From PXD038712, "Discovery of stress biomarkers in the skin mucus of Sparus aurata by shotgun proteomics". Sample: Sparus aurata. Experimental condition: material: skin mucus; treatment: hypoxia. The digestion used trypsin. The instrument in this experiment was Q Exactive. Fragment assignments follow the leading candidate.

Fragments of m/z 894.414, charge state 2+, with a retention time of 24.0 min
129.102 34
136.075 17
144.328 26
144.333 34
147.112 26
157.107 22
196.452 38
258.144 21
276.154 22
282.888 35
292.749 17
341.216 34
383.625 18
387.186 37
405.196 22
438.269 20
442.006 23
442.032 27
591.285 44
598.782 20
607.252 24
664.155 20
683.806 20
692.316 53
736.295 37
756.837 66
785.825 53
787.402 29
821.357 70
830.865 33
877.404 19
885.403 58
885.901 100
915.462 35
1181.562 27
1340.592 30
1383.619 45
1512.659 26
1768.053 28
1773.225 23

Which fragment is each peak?
- y1, 147.112
- y2, 276.154
- y3, 405.196
- y5, 607.252
- y6, 736.295
- b7, 787.402
- b8, 915.462
- b10, 1181.562
- b10 2+, 591.285
- b12, 1383.619
- b12 2+, 692.316
- b13, 1512.659
- b13 2+, 756.837
- b14 2+, 821.357
- y1-H2O, 129.102
- y2-H2O, 258.144
- y3-H2O, 387.186
- b12-NH3 2+, 683.806
- precursor-H2O 2+, 885.403
- precursor-NH3 2+, 885.901
- Y immonium, 136.075

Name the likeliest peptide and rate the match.
RPAVYAEQHESDEEK (confidence 0.99)

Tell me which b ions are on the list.
b7, b8, b10, b12, b13 and b14.

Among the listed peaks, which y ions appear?
y1, y2, y3, y5 and y6.